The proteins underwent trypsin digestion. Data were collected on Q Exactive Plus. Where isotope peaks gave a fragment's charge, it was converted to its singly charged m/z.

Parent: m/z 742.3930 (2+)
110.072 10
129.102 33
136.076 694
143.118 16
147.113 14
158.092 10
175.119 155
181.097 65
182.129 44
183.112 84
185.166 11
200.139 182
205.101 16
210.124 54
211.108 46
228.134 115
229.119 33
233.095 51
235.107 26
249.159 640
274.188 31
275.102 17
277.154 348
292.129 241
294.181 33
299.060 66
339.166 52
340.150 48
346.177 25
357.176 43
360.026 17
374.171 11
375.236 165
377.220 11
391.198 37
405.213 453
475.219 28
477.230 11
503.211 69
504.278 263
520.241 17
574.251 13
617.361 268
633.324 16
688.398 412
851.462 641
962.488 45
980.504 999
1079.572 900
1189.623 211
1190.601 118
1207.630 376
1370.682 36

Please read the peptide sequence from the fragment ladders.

Precursor (2+) at m/z 742.3930: neutral mass 1482.771 Da.

The y ions, taken from the C-terminus, build up from water plus a proton (19.018):
y1 175.119: +156.101 = R
y2 274.188: +99.069 = V
y3 375.236: +101.048 = T
y5 617.361: +242.125 = maybe E + L/I, or K + N; order not shown
y6 688.398: +71.037 = A
y7 851.462: +163.064 = Y
y9 1079.572: +228.110 = maybe D + L/I, or E + V, or M + P; order not shown
y10 1207.630: +128.058 = Q
y11 1370.682: +163.052 = Y
Delta mass, final y ion to intact peptide (MH+): 113.10 = L/I

Reading the b ions from the N-terminus, with a proton (1.007) as the start:
b2 277.154: +276.147 = maybe L/I + Y; order not shown
b3 405.213: +128.059 = Q
b4 504.278: +99.065 = V
b5 633.324: +129.046 = E
b 980.504: +347.180 = a gap of unknown composition

From b 980.504, y 617.361 and the neutral mass: 113.08 = L/I
From b 980.504, y 375.236 and the neutral mass: 129.05 = E

The sequence assigned to this spectrum is LYQVEYAIETVR, and its computed mass is 1482.772 Da. Telling L from I takes more than these masses.

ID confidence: 99%
Peak assignments: {"175.119": "y1", "274.188": "y2", "375.236": "y3", "617.361": "y5", "688.398": "y6", "851.462": "y7", "1079.572": "y9", "1207.630": "y10", "1370.682": "y11", "277.154": "b2", "405.213": "b3", "504.278": "b4", "633.324": "b5", "980.504": "b8", "158.092": "y1-NH3", "1189.623": "y10-H2O", "1190.601": "y10-NH3", "249.159": "a2", "377.220": "a3", "200.139": "internal QV-CO", "211.108": "internal VE-H2O", "228.134": "internal QV", "229.119": "internal VE", "235.107": "internal YA", "292.129": "internal YQ", "339.166": "internal QVE-H2O", "357.176": "internal QVE", "391.198": "internal YQV", "520.241": "internal YQVE", "136.076": "Imm-Y"}